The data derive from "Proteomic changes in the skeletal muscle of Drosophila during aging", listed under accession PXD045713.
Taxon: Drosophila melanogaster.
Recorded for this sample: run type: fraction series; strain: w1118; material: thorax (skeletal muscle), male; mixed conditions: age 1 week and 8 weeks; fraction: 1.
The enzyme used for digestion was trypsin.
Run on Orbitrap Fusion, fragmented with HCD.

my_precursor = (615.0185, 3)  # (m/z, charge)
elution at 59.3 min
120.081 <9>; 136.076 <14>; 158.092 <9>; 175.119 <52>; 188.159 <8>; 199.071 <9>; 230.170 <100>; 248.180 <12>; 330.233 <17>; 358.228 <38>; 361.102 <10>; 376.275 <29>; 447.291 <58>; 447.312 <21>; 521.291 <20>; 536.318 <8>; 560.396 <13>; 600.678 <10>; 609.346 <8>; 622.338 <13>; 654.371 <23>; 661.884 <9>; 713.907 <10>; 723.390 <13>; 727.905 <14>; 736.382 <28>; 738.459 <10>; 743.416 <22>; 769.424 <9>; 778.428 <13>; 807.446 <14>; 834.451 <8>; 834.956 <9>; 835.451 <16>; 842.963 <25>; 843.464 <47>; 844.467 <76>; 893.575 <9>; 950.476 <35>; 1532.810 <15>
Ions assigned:
  175.119 y1
  536.318 y4
  893.575 y5
  447.291 y5++
  661.884 y9++
  743.416 y10++
  358.228 b1
  521.291 b2
  622.338 b3
  736.382 b4
  835.451 b5
  950.476 b6
  654.371 b7++
  727.905 b8++
  778.428 b9++
  158.092 y1-NH3
  769.424 b9-H2O++
  330.233 a1
  609.346 parent-NH3+++
  120.081 F immonium
  136.076 Y immonium
  230.170 whole tag
Best candidate: (+229.16)-QYTNVDK(+229.16)FTLR, firm, 99%
Chemical formula: C78[13C]8H137N19[15N]2O23; Monoisotopic mass: 1842.0405 Da; Precursor mass error: -3.7 ppm; Bond coverage: 10 of 10; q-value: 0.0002; Source protein: Ubiquitin thioesterase Otu1 (Yod1, Q9VRJ9); Residues: 308-318